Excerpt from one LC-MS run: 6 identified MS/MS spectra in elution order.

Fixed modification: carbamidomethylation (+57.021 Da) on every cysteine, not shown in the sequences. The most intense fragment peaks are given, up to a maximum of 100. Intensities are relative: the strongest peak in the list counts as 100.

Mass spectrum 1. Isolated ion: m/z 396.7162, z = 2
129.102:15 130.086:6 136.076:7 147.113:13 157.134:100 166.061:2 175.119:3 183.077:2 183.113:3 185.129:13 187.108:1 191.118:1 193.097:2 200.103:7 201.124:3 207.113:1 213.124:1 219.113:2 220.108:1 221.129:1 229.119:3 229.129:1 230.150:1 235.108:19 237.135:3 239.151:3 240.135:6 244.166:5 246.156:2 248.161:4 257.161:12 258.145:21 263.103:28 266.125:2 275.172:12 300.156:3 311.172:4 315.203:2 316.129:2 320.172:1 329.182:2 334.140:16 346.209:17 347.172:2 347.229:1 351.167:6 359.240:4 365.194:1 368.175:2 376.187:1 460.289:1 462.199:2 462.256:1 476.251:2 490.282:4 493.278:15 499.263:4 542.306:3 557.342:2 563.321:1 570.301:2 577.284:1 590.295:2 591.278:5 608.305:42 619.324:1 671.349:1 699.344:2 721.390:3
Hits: {"AIDFAQK": "very strong, 99%"}
PTMs: none
Calculated monoisotopic mass: 791.4178 Da
Error: +0.1 ppm
Matched intensity: 79%
Species: Sulfurospirillum multivorans
Neutral mass: 791.418 Da
Fragment ions:
147.113  y1
275.172  y2
346.209  y3
493.278  y4
608.305  y5
721.390  y6
185.129  b2
300.156  b3
129.102  y1-18
130.086  y1-17
257.161  y2-18
258.145  y2-17
329.182  y3-17
476.251  y4-17
590.295  y5-18
591.278  y5-17
157.134  a2
191.118  FA-28 internal
200.103  AQ internal
201.124  ID-28 internal
219.113  FA internal
229.119  ID internal
235.108  DF-28 internal
263.103  DF internal
334.140  DFA internal
347.172  FAQ internal
376.187  IDF internal
462.199  DFAQ internal
Probably mixed in: IRDNAEMLAR [z=3] - y1 175.119, y2 246.156, y3 359.240, y4 490.282, b4 499.263, b5 570.301, y5 619.324, b6 699.344

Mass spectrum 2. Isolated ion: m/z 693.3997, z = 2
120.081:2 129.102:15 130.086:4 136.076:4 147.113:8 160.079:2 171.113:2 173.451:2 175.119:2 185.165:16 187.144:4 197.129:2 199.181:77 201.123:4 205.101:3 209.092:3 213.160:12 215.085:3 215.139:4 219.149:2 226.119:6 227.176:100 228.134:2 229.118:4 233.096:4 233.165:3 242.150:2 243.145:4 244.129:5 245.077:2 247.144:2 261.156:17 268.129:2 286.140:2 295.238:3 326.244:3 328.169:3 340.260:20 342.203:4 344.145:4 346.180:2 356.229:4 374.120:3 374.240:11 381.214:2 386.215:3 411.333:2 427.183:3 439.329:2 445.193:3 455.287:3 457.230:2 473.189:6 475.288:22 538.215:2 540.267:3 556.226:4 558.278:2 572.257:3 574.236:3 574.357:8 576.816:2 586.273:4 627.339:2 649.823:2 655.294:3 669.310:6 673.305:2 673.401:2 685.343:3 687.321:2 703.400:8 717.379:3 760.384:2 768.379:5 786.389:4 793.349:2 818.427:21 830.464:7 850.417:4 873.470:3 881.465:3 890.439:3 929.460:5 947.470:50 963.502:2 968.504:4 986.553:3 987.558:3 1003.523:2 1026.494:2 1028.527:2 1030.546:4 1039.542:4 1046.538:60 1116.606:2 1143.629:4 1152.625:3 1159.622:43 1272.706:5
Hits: {"ILIVEDEVTLNK": "very strong, 99%"}
PTMs: none
Calculated monoisotopic mass: 1384.7813 Da
Error: +2.5 ppm
Matched intensity: 76%
Species: Sulfurospirillum multivorans
Neutral mass: 1384.785 Da
Fragment ions:
147.113  y1
261.156  y2
374.240  y3
475.288  y4
574.357  y5
703.400  y6
818.427  y7
947.470  y8
1046.538  y9
1159.622  y10
1272.706  y11
227.176  b2
340.260  b3
439.329  b4
129.102  y1-18
130.086  y1-17
243.145  y2-18
244.129  y2-17
356.229  y3-18
929.460  y8-18
1028.527  y9-18
199.181  a2
411.333  a4
185.165  IV-28 internal
187.144  TL-28 internal
197.129  TL-18 internal
201.123  VT internal
213.160  IV internal
215.139  TL internal
228.134  LN internal
229.118  VE internal
245.077  ED internal
326.244  LIV internal
342.203  IVE internal
344.145  VED internal
374.120  EDE internal
445.193  DEVT internal
455.287  LIVE internal
457.230  IVED internal
473.189  VEDE internal

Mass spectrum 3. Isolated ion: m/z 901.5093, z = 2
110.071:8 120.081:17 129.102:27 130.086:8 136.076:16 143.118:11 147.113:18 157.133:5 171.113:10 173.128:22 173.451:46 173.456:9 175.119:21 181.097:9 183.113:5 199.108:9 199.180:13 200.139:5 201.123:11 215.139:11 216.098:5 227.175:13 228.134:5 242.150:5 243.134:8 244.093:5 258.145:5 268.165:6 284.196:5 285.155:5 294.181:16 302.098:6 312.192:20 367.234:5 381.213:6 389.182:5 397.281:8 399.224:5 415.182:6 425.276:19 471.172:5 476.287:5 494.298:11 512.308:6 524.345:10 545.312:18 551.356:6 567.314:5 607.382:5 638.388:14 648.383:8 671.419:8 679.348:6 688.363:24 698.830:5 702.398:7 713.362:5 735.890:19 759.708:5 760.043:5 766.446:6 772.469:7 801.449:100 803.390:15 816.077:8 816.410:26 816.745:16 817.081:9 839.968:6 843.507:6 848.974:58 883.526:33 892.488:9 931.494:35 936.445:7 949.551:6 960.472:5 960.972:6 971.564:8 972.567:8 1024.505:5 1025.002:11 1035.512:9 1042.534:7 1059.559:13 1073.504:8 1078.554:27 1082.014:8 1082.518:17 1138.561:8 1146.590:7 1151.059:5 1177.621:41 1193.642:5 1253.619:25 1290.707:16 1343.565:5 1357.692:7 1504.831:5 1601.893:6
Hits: {"SIPTLIVFKDGVEVER": "very strong, 99%"}
PTMs: none
Calculated monoisotopic mass: 1800.9985 Da
Error: +3.0 ppm
Matched intensity: 34%
Neutral mass: 1801.004 Da
Fragment ions:
175.119  y1
688.363  y6
803.390  y7
1078.554  y9
1177.621  y10
1290.707  y11
702.398  y12^2
1504.831  y13
1601.893  y14
801.449  y14^2
201.123  b2
399.224  b4
512.308  b5
183.113  b2-18
381.213  b4-18
494.298  b5-18
607.382  b6-18
173.128  a2
294.181  IPT-18 internal
312.192  IPT internal
425.276  IPTL internal
524.345  PTLIV internal
120.081  Imm-F

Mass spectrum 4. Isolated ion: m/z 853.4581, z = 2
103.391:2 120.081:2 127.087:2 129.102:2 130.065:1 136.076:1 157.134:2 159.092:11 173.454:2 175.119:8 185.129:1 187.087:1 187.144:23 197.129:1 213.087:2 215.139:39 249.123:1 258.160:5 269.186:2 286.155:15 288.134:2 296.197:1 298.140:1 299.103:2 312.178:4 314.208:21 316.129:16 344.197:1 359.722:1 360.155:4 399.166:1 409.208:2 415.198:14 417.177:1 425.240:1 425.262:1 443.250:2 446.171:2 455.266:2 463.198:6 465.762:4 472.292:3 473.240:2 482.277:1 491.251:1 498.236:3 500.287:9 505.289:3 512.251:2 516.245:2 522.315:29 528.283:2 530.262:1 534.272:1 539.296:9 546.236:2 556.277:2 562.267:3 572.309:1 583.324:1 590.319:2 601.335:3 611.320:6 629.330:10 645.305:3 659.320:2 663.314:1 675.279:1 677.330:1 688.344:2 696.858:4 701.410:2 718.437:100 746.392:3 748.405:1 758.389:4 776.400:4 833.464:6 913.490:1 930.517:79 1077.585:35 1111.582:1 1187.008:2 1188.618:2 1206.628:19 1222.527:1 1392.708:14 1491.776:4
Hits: {"TIVWEFPDPVPLHR": "very strong, 99%"}
PTMs: none
Calculated monoisotopic mass: 1704.8988 Da
Error: +1.7 ppm
Matched intensity: 89%
Species: Sulfurospirillum multivorans
Neutral mass: 1704.902 Da
Fragment ions:
175.119  y1
312.178  y2
425.262  y3
522.315  y4
718.437  y6
833.464  y7
930.517  y8
465.762  y8^2
1077.585  y9
539.296  y9^2
1206.628  y10
1392.708  y11
696.858  y11^2
1491.776  y12
746.392  y12^2
215.139  b2
314.208  b3
500.287  b4
629.330  b5
776.400  b6
505.289  y4-17
701.410  y6-17
913.490  y8-17
1188.618  y10-18
688.344  y11-17^2
197.129  b2-18
296.197  b3-18
482.277  b4-18
611.320  b5-18
758.389  b6-18
187.144  a2
472.292  a4
601.335  a5
748.405  a6
213.087  PD internal
258.160  VW-28 internal
286.155  VW internal
288.134  WE-28 internal
316.129  WE internal
360.155  FPD internal
409.208  PDPV internal
415.198  VWE internal
463.198  WEF internal
528.283  IVWE internal
562.267  VWEF internal
120.081  Imm-F
159.092  Imm-W

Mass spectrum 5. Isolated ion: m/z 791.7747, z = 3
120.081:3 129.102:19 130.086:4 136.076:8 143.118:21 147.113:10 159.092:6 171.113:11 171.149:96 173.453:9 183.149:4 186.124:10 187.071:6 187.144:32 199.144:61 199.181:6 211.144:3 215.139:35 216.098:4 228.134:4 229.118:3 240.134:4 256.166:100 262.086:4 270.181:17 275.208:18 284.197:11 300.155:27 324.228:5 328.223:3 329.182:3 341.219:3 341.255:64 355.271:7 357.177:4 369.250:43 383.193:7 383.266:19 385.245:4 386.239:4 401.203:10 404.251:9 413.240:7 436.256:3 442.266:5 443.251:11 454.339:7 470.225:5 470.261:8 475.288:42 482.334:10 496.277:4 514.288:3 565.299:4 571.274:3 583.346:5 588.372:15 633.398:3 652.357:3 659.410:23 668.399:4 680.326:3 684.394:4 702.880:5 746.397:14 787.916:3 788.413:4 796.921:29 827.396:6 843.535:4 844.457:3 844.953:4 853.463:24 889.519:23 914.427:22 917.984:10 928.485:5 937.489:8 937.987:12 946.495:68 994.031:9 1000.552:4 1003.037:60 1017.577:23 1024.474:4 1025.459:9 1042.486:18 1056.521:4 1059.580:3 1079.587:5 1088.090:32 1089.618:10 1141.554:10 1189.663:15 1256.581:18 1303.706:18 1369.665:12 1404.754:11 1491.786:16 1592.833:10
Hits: {"VVGIIGELTSTNTAQVMAIAEKK": "very strong, 99%"}
PTMs: none
Calculated monoisotopic mass: 2372.2985 Da
Error: +1.6 ppm
Matched intensity: 81%
Species: Sulfurospirillum multivorans
Neutral mass: 2372.302 Da
Fragment ions:
147.113  y1
275.208  y2
404.251  y3
475.288  y4
588.372  y5
659.410  y6
889.519  y8
1017.577  y9
1189.663  y11
1303.706  y12
652.357  y12^2
1404.754  y13
702.880  y13^2
1491.786  y14
746.397  y14^2
1592.833  y15
796.921  y15^2
853.463  y16^2
917.984  y17^2
946.495  y18^2
1003.037  y19^2
1059.580  y20^2
1088.090  y21^2
199.144  b2
256.166  b3
369.250  b4
482.334  b5
668.399  b7
129.102  y1-18
130.086  y1-17
386.239  y3-18
436.256  y8-18^2
1000.552  y9-17
787.916  y15-18^2
788.413  y15-17^2
844.457  y16-18^2
844.953  y16-17^2
937.489  y18-18^2
937.987  y18-17^2
994.031  y19-18^2
171.149  a2
341.255  a4
454.339  a5
143.118  GI-28 internal
171.113  GI internal
187.071  GE internal
187.144  LT-28 internal
215.139  LT internal
216.098  TN internal
228.134  QV internal
270.181  VGI internal
284.197  GII internal
300.155  IGE internal
329.182  AEK internal
341.219  GIIG internal
383.266  VGII internal
401.203  GELT internal
413.240  IIGE internal
442.266  IAEK internal

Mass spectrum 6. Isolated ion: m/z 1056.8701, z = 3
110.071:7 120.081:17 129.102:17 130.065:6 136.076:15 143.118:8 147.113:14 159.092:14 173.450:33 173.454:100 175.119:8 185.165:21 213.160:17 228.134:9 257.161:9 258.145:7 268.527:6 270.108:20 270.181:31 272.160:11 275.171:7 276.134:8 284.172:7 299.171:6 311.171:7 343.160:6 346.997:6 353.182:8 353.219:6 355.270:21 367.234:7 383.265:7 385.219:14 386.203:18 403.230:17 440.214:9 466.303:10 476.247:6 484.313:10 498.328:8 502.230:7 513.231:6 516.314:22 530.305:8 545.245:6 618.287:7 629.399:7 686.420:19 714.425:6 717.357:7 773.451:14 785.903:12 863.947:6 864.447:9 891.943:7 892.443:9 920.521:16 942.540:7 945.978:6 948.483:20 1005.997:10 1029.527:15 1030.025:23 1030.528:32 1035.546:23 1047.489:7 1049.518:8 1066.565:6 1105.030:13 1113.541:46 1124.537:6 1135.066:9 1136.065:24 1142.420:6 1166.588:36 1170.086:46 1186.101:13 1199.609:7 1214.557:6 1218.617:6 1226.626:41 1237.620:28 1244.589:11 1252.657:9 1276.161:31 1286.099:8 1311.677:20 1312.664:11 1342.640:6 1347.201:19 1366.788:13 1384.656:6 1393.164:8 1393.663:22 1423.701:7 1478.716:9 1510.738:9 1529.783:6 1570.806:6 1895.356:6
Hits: {"EAFQAAVLINTDLPDTTLVAGYSDRFQGR": "strong, 90%"}
PTMs: none
Calculated monoisotopic mass: 3167.5887 Da
Error: -0.1 ppm
Matched intensity: 25%
Species: Sulfurospirillum multivorans
Neutral mass: 3167.588 Da
Fragment ions:
175.119  y1
1570.806  y14
785.903  y14^2
891.943  y16^2
948.483  y17^2
1005.997  y18^2
1113.541  y20^2
1170.086  y21^2
1226.626  y22^2
1276.161  y23^2
1311.677  y24^2
1347.201  y25^2
618.287  b6
717.357  b7
1105.030  y20-17^2
228.134  VAG internal
120.081  Imm-F
136.076  Imm-Y
892.443  y16^2 isotope
Probably mixed in: VLGITLSEEEKAQMGASWAMDFSGIIQQK [z=3] - y1 147.113, b2 213.160, b3 270.181, y2 275.171, b4 383.265, y3 403.230, b5 484.313, y4 516.314, y5 629.399, y6 686.420, y7 773.451, y8 920.521, y9 1035.546, y10 1166.588, y11 1237.620, y12 1423.701, y13 1510.738, b14 1529.783

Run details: The study's record names Sulfurospirillum multivorans and Sulfurospirillum cavolei NBRC 109482. Sample details: material: cells; extract: crude extract, short SDS gel cleanup. Proteins were subjected to digestion with trypsin. Which instrument and fragmentation? Orbitrap Fusion and HCD.